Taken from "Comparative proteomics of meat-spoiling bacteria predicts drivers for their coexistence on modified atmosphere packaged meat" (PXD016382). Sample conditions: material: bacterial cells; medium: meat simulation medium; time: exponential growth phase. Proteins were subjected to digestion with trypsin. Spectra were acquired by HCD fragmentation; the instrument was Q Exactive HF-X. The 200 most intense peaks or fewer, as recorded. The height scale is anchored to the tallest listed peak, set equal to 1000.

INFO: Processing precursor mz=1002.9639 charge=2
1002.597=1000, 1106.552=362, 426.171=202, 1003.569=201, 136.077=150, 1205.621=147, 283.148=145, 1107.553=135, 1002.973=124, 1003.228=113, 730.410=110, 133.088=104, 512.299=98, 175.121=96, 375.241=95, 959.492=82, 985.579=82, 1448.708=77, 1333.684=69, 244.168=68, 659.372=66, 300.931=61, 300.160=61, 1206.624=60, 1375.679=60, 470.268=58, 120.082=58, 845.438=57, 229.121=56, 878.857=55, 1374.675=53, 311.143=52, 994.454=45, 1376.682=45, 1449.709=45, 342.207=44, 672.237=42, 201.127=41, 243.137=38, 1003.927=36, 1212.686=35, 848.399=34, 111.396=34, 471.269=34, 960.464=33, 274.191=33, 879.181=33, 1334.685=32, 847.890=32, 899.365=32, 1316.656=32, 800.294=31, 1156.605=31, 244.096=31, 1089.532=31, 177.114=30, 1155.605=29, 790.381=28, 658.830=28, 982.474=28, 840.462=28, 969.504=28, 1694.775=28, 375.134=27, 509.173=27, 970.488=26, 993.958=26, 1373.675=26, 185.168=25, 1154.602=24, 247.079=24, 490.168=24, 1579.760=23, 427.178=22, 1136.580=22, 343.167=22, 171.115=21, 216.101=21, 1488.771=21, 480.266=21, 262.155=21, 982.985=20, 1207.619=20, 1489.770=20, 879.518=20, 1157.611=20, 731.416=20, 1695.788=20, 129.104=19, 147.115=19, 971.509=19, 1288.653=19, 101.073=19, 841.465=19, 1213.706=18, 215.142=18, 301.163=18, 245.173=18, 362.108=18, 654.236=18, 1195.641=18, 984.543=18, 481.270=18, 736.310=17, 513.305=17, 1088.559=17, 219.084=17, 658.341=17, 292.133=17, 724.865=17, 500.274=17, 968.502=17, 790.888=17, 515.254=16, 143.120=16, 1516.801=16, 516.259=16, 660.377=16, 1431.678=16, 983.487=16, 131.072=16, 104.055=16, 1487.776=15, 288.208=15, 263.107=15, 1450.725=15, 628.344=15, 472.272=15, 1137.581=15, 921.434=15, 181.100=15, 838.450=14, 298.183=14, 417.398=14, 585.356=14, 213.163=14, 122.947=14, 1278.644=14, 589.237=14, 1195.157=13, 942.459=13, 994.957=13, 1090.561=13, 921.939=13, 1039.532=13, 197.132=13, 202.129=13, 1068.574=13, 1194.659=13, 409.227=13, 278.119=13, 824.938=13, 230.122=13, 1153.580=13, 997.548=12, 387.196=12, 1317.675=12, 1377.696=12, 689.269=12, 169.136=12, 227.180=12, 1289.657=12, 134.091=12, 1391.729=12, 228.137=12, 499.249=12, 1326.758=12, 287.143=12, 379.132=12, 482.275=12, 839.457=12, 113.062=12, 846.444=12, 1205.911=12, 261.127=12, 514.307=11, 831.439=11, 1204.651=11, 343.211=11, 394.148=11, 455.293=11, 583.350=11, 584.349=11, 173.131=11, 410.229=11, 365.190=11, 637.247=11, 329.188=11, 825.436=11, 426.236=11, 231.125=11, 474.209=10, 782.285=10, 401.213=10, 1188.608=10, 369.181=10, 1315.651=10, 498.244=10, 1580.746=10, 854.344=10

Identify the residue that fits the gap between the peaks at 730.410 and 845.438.
The step is 115.028; aspartate (D) has residue mass 115.027 and matches it.

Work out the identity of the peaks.
175.121 y1, 274.191 y2, 375.241 y3, 512.299 y4, 659.372 y5, 730.410 y6, 845.438 y7, 959.492 y8, 1106.552 y9, 1205.621 y10, 1333.684 y11, 1448.708 y12, 724.865 y12^2, 1579.760 y13, 790.381 y13^2, 1694.775 y14, 847.890 y14^2, 921.434 y15^2, 311.143 b2, 426.171 b3, 672.237 b5, 800.294 b6, 899.365 b7, 942.459 y8-NH3, 1089.532 y9-NH3, 1188.608 y10-NH3, 1316.656 y11-NH3, 658.341 y11-H2O^2, 658.830 y11-NH3^2, 1431.678 y12-NH3, 654.236 b5-H2O, 782.285 b6-H2O, 283.148 a2, 993.958 prec-H2O^2, 994.454 prec-NH3^2, 173.131 internal TV-CO, 201.127 internal TV, 216.101 internal DQ-CO, 219.084 internal DM-CO, 228.137 internal QV, 244.096 internal DQ, 247.079 internal DM, 263.107 internal FD, 343.167 internal DQV, 362.108 internal DMD, 394.148 internal FDM, 474.209 internal MDQV, 490.168 internal DMDQ, 509.173 internal FDMD, 101.073 imm(Q), 104.055 imm(M), 120.082 imm(F), 136.077 imm(Y), 202.129 internal TV iso1, 427.178 b3 iso1, 513.305 y4 iso1, 514.307 y4 iso2, 660.377 y5 iso1, 731.416 y6 iso1, 790.888 y13^2 iso1, 846.444 y7 iso1, 848.399 y14^2 iso1, 921.939 y15^2 iso1, 994.957 prec-NH3^2 iso1, 1107.553 y9 iso1, 1206.624 y10 iso1, 1207.619 y10 iso2, 1334.685 y11 iso1, 1449.709 y12 iso1, 1695.788 y14 iso1

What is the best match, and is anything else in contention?
  YFDMDQVFNDAFHTVR | 0.99

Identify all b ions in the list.
b2, b3, b5, b6 and b7.

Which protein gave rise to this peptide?
UDP-galactopyranose mutase (glf, A0AB35FXB1, Leuconostoc gelidum), residues 364 to 379; number of other genes with the same peptide: 1.

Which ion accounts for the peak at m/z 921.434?
Assignment for m/z 921.434: y15^2, i.e. the last 15 residues (FDMDQVFNDAFHTVR), charge 2+.

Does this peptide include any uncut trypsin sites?
It has none.